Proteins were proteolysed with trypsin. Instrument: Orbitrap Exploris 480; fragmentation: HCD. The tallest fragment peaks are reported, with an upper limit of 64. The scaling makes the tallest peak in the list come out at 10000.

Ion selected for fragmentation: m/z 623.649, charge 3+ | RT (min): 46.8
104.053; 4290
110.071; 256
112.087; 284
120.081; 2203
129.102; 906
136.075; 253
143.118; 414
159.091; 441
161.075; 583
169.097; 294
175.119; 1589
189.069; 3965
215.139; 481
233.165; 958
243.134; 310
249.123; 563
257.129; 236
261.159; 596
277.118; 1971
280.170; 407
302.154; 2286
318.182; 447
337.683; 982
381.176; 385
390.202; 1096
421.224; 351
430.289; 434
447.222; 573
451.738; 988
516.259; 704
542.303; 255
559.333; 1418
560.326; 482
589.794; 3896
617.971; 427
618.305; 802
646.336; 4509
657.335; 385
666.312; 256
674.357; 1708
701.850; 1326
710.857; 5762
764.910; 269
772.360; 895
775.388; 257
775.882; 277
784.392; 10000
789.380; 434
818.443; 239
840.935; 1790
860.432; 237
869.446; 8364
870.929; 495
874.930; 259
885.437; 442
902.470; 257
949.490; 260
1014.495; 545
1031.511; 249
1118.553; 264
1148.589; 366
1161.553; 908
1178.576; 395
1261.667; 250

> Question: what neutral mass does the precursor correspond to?
Evaluating 3 × (m/z − 1.00728) gives 1867.925 Da.

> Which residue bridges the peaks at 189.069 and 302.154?
Gap: 113.085 | Match: leucine or isoleucine (L/I) | Residue mass: 113.084

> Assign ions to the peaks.
175.119 (y1 +R) | 430.289 (y3 +VR) | 559.333 (y4 +E) | 280.170 (y4^2) | 674.357 (y5 +D) | 337.683 (y5^2) | 789.380 (y6 +D) | 902.470 (y7 +I) | 451.738 (y7^2) | 1031.511 (y8 +E) | 516.259 (y8^2) | 1178.576 (y9 +F) | 589.794 (y9^2) | 646.336 (y10^2 +I) | 710.857 (y11^2 +E) | 784.392 (y12^2 +F) | 840.935 (y13^2 +L) | 869.446 (y14^2 +G) | 189.069 (b2 +MG) | 302.154 (b3 +L) | 542.303 (y4-17) | 657.335 (y5-17) | 772.360 (y6-17) | 885.437 (y7-17) | 1014.495 (y8-17) | 1161.553 (y9-17) | 701.850 (y11-18^2) | 775.388 (y12-18^2) | 775.882 (y12-17^2) | 860.432 (y14-18^2) | 161.075 (a2) | 617.971 (precursor-17^3) | 215.139 (internal-EI-28) | 233.165 (internal-LF-28) | 243.134 (internal-EI) | 249.123 (internal-FE-28) | 261.159 (internal-LF) | 277.118 (internal-FE) | 318.182 (internal-GLF) | 390.202 (internal-LFE) | 447.222 (internal-GLFE) | 104.053 (imm. M) | 112.087 (imm. R-17) | 120.081 (imm. F) | 618.305 (precursor-17^3+i)

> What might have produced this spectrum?
MGLFEIFEIDDEVRR
Match confidence: 0.99

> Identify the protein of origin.
Type II secretion system protein E (Amuc_1586, B2ULL9), residues 482 to 496.

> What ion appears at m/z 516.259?
m/z 516.259, ion y8^2, the last 8 residues (EIDDEVRR), charge 2+.

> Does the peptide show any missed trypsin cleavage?
1, located after R14.